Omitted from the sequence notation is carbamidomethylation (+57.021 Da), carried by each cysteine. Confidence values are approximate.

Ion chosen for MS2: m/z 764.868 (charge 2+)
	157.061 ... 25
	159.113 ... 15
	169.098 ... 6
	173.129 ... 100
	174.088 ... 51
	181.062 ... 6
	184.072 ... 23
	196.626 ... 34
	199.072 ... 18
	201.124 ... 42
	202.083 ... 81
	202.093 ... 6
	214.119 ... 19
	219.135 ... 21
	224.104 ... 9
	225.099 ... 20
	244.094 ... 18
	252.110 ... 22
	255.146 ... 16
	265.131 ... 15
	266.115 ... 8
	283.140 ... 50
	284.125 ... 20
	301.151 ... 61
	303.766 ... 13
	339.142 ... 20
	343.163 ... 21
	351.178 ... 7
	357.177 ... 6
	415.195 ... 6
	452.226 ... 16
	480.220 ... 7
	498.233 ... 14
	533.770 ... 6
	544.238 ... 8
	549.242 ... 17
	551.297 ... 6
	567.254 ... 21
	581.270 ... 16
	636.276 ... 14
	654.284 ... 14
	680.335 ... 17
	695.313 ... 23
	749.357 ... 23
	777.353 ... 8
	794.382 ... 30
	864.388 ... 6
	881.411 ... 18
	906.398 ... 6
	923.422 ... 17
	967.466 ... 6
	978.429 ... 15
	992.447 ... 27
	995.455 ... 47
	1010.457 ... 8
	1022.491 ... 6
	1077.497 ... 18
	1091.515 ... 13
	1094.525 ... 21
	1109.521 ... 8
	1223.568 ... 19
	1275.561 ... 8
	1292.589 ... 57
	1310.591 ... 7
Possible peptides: {"NSVNELSHNVESIS": "very likely, 90%", "NSVNELHSNVESIS": "long shot, 5%"}
Modifications: none
Share of listed intensity explained: 57%
Organism: Equus caballus
Precursor neutral mass: 1527.721 Da
Order not shown by the fragments: N1-S2, L6-H8, I13-S14
Ions assigned (top candidate): y2 (219.135) | b2 (202.083) | b3 (301.151) | b4 (415.195) | b5 (544.238) | b8 (881.411) | b9 (995.455) | b9^2 (498.233) | b10 (1094.525) | b11 (1223.568) | b12 (1310.591) | y2-18 (201.124) | b2-18 (184.072) | b3-18 (283.140) | b3-17 (284.125) | b8-17 (864.388) | b9-17 (978.429) | b10-17 (1077.497) | b12-18 (1292.589) | a2 (174.088) | a9 (967.466) | VN internal (214.119) | SH internal (225.099) | NE internal (244.094) | HN internal (252.110) | SHN internal (339.142) | VNE internal (343.163) | HNV internal (351.178) | NEL internal (357.177) | LSHN internal (452.226) | HNVE internal (480.220)

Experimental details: Species sampled: Equus caballus. Recorded for this sample: material: dental pulp of cheek tooth; extract: guanidine hydrochloride extract. Enzyme used for proteolysis: trypsin. Data acquired on Q Exactive HF.